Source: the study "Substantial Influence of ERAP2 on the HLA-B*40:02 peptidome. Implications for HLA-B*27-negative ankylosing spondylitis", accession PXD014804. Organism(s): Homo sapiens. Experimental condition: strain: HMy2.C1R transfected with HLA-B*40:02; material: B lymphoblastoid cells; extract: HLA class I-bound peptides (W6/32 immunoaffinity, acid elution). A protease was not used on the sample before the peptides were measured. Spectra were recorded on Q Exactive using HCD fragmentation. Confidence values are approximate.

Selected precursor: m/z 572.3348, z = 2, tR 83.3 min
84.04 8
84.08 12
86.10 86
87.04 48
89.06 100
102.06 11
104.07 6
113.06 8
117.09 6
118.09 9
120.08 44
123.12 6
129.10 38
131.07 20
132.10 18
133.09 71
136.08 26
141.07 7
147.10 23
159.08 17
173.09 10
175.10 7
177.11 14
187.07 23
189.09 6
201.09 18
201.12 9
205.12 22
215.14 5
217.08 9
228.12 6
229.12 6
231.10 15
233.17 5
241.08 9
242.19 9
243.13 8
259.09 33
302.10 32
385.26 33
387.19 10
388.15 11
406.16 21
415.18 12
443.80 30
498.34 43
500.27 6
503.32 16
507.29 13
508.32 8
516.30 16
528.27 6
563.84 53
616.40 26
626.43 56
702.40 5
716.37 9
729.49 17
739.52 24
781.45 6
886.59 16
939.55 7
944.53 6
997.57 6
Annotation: 84.04 immonium E-H2O, 84.08 immonium K-NH3, 86.10 immonium L/I, 102.06 immonium E, 118.09 y1, 159.08 a2, 187.07 b2, 205.12 y2, 302.10 b3, 387.19 a4, 415.18 b4, 500.27 a5, 503.32 y5, 528.27 b5, 616.40 y6, 729.49 y7, 939.55 b9
Candidate: GEDLIIKGISV
P(correct): 99%
Not ruled out: none found
PTMs: none | Molecular formula: C51H90N12O17 | Precursor error: +0.3 ppm | Share of listed intensity explained: 25% | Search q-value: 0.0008 | Protein: TAR DNA-binding protein 43 (TARDBP, Q13148) | Residues: 245-255 | Observed mass: 1142.655 Da | Order not shown by the fragments: G1-E2, K7-I9